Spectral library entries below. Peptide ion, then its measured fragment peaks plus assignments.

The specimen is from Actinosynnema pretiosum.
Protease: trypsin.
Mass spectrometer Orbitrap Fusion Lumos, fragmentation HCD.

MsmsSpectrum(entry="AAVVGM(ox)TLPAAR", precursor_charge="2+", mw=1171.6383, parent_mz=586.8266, MZ=[110.071, 115.086, 126.127, 127.131, 130.065, 136.075, 143.081, 158.092, 159.091, 169.096, 171.112, 171.148, 175.119, 197.128, 199.143, 205.063, 224.103, 226.163, 229.129, 240.132, 242.117, 242.149, 246.155, 271.176, 288.099, 290.145, 297.199, 306.113, 337.186, 354.213, 372.268, 375.717, 387.170, 397.219, 401.186, 412.227, 414.245, 454.273, 499.269, 510.305, 511.295, 527.329, 558.333, 610.366, 628.377, 636.346, 684.392, 693.404, 711.412, 724.412, 741.413, 750.424, 751.413, 768.435, 775.408, 814.415, 817.410, 823.479, 832.434, 867.501, 927.441, 931.507, 966.569, 1018.479], abundance=[0.07, 0.06, 0.12, 0.27, 0.03, 0.03, 0.16, 0.04, 0.03, 0.03, 0.02, 0.08, 0.15, 0.18, 0.03, 0.04, 0.02, 0.08, 0.03, 0.05, 0.02, 0.29, 0.04, 0.02, 0.04, 0.02, 0.03, 0.03, 0.02, 0.03, 0.03, 0.03, 0.02, 0.22, 0.02, 0.03, 0.41, 0.02, 0.02, 0.02, 0.06, 0.13, 0.03, 0.03, 0.25, 0.07, 0.02, 0.02, 0.13, 0.03, 0.06, 0.05, 0.03, 1.00, 0.04, 0.02, 0.02, 0.02, 0.19, 0.41, 0.02, 0.07, 0.07, 0.04], annotation=["", "a2", "", "", "", "", "b2", "y1-NH3", "", "", "", "", "y1", "", "", "", "", "", "y2-NH3", "int PAA", "", "b3", "y2", "", "int GM(ox)T-H2O", "", "", "int GM(ox)T", "", "", "", "", "", "y4-NH3", "", "", "y4", "", "", "y5-NH3", "", "y5", "", "y6-H2O", "y6", "", "", "", "y7-CH4SO", "", "", "", "", "y8-CH4SO", "y7", "y8-H2O", "", "", "y8", "y9-CH4SO", "", "y9", "y10-CH4SO", ""])
Posterior probability: 0.99

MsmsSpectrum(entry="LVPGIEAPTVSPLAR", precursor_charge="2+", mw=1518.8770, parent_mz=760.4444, MZ=[110.071, 126.128, 127.131, 136.075, 143.117, 155.081, 159.091, 171.113, 175.119, 178.241, 185.164, 195.112, 201.123, 207.124, 223.107, 226.163, 235.118, 240.170, 241.118, 246.156, 252.109, 268.165, 297.198, 304.174, 316.148, 332.170, 349.159, 351.201, 372.268, 385.207, 387.184, 391.199, 397.159, 397.208, 415.171, 439.264, 446.214, 456.295, 462.236, 468.244, 485.352, 512.224, 543.326, 581.279, 584.419, 591.862, 599.292, 609.278, 655.459, 688.908, 743.446, 768.545, 822.478, 840.492, 911.530, 931.606, 940.532, 1022.567, 1040.572, 1045.653, 1182.693, 1210.679, 1222.685, 1307.733], abundance=[0.21, 0.57, 1.00, 0.08, 0.07, 0.32, 0.14, 0.07, 0.18, 0.06, 0.06, 0.09, 0.06, 0.06, 0.11, 0.34, 0.21, 0.09, 0.06, 0.07, 0.13, 0.16, 0.05, 0.07, 0.05, 0.05, 0.07, 0.07, 0.45, 0.05, 0.06, 0.06, 0.05, 0.12, 0.06, 0.07, 0.14, 0.07, 0.06, 0.06, 0.32, 0.05, 0.07, 0.09, 0.26, 0.06, 0.06, 0.11, 0.38, 0.14, 0.09, 0.24, 0.05, 0.78, 0.34, 0.19, 0.08, 0.06, 0.26, 0.19, 0.06, 0.15, 0.05, 0.11], annotation=["", "", "", "", "", "", "", "", "y1", "", "a2", "", "", "", "", "", "", "", "", "y2", "", "int PGI", "", "", "", "", "", "", "", "int PTVS", "", "", "", "int PGIE", "", "y4-NH3", "", "y4", "", "int PGIEA", "", "", "y5", "", "", "", "", "", "", "", "y7", "", "y8-H2O", "y8", "y9", "", "", "y10-H2O", "y10", "", "", "y12", "", "y13"])
Posterior probability: 0.99

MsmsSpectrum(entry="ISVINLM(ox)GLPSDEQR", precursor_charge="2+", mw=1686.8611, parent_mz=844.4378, MZ=[110.071, 120.080, 126.128, 127.131, 128.106, 129.102, 155.080, 158.091, 159.112, 173.128, 175.119, 183.112, 185.164, 187.107, 197.127, 200.139, 201.123, 213.087, 226.119, 226.162, 228.133, 267.111, 282.180, 286.148, 296.196, 300.118, 300.191, 303.177, 318.147, 372.266, 396.227, 414.243, 429.163, 432.219, 482.301, 499.331, 527.321, 547.246, 557.217, 610.359, 626.400, 634.273, 672.853, 681.393, 714.305, 717.362, 731.329, 764.904, 884.416, 885.435, 901.436, 951.498, 957.455, 981.532, 984.471, 997.507, 1097.561, 1110.583, 1111.612, 1194.590, 1211.597, 1222.592, 1324.685, 1517.790], abundance=[0.14, 0.12, 0.53, 1.00, 0.07, 0.12, 0.06, 0.08, 0.06, 0.07, 0.22, 0.17, 0.05, 0.06, 0.08, 0.07, 0.18, 0.06, 0.07, 0.25, 0.24, 0.06, 0.35, 0.06, 0.06, 0.12, 0.06, 0.29, 0.07, 0.11, 0.06, 0.07, 0.12, 0.36, 0.07, 0.05, 0.17, 0.06, 0.10, 0.08, 0.10, 0.05, 0.09, 0.07, 0.20, 0.05, 0.74, 0.06, 0.15, 0.15, 0.43, 0.11, 0.06, 0.07, 0.39, 0.07, 0.22, 0.09, 0.06, 0.07, 0.33, 0.06, 0.08, 0.07], annotation=["", "", "", "", "", "", "", "y1-NH3", "", "a2", "y1", "b2-H2O", "", "", "", "", "b2", "", "", "", "", "", "b3-H2O", "y2-NH3", "", "int PSD", "b3", "y2", "int LM(ox)G", "", "", "", "int PSDE", "y3", "", "", "b5", "y4", "int PSDEQ", "", "", "y5", "", "", "y6-NH3", "", "y6", "", "y8-NH3", "", "y8", "", "", "", "y9-CH4SO", "", "y10-CH4SO", "", "", "", "y11-CH4SO", "", "y12-CH4SO", ""])
Posterior probability: 0.99